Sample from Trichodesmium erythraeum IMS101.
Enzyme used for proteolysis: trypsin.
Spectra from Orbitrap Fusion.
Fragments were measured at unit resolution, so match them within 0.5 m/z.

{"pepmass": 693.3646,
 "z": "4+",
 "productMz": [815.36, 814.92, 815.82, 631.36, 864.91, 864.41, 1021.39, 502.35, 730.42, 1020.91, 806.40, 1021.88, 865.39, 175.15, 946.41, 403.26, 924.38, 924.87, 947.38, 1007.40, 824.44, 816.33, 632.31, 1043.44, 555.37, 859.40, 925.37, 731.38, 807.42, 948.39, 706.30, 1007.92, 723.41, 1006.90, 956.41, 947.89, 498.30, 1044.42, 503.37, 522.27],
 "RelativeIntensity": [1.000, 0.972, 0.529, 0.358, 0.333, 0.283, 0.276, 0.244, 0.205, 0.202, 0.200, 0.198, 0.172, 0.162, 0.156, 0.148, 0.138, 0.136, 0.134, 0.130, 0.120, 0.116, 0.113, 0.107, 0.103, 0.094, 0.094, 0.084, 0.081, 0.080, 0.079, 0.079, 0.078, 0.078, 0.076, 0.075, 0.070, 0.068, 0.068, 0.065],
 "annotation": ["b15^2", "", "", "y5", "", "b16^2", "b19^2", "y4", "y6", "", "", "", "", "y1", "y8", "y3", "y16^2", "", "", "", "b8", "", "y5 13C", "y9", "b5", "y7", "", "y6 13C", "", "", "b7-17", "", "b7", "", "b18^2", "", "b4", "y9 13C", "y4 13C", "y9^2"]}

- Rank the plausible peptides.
  LRVEGPATVTADRFDVPSEVEVIDR - almost certain, 99%